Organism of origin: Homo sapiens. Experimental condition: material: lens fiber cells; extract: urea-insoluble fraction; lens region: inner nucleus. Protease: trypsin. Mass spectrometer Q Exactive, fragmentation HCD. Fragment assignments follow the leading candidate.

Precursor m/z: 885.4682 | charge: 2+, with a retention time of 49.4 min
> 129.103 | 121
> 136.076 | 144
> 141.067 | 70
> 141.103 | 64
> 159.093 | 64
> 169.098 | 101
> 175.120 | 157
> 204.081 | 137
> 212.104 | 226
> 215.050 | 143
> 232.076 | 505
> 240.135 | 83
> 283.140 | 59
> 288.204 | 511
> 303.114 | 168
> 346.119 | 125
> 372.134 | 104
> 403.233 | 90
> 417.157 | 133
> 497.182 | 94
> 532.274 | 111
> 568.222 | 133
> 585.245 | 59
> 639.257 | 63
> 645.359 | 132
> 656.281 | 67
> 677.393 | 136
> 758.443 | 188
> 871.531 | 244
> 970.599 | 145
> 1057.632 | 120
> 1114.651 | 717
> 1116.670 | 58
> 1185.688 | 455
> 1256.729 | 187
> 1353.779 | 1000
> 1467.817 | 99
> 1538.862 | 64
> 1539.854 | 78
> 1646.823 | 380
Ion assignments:
- y1, 175.120
- y2, 288.204
- y3, 403.233
- y4, 532.274
- y5, 645.359
- y6, 758.443
- y7, 871.531
- y8, 970.599
- y9, 1057.632
- y10, 1114.651
- y11, 1185.688
- y12, 1256.729
- y13, 1353.779
- y13++, 677.393
- y14, 1467.817
- y15, 1538.862
- b2, 232.076
- b3, 303.114
- b4, 417.157
- b6, 585.245
- b7, 656.281
- b5-NH3, 497.182
- b6-NH3, 568.222
- b7-NH3, 639.257
- a2, 204.081
- internal PA-CO, 141.103
- internal PA, 169.098
- internal NP, 212.104
- internal PAA, 240.135
- internal ANP, 283.140
- internal C(+57.02)AN, 346.119
- y15 M+1, 1539.854
Best hit: AC(+57.02)ANPAAGSVILLEN(+0.98)LR, 99%
Formula: C75H128N22O25S
Backbone bonds with an ion: 15 of 16
From protein: Phosphoglycerate kinase 1 (PGK1, P00558)
Neutral mass: 1768.922 Da
Residues whose order the peaks leave open: A1-C2